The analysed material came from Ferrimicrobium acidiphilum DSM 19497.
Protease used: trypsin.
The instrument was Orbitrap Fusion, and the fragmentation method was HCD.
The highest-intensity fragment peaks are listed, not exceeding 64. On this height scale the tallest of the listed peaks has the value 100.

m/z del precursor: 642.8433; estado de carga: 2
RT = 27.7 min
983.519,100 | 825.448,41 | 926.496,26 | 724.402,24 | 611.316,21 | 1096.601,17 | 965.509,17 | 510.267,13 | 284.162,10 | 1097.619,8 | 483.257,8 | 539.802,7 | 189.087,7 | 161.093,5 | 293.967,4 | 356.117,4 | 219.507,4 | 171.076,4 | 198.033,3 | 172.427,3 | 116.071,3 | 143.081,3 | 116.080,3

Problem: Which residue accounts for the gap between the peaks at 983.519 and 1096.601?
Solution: Difference 113.082, in line with leucine or isoleucine (L/I) (residue mass 113.084).

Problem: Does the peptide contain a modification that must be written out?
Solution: No, none.

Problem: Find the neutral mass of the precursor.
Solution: M = (m/z − 1.00728) × 2 = 1283.672 Da.

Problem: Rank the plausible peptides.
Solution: STIGTTLTTAYR
ID confidence: 99%
Not ruled out: none in contention

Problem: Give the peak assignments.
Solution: a2 161.093 | b2-H2O 171.076 | b2 189.087 | b3-H2O 284.162 | y9-H2O 2+ 483.257 | y4 510.267 | y10-H2O 2+ 539.802 | y5 611.316 | y6 724.402 | y7 825.448 | y8 926.496 | y9-H2O 965.509 | y9 983.519 | y10 1096.601

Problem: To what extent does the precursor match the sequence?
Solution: The error is -0.1 ppm, given a calculated m/z of 642.8433.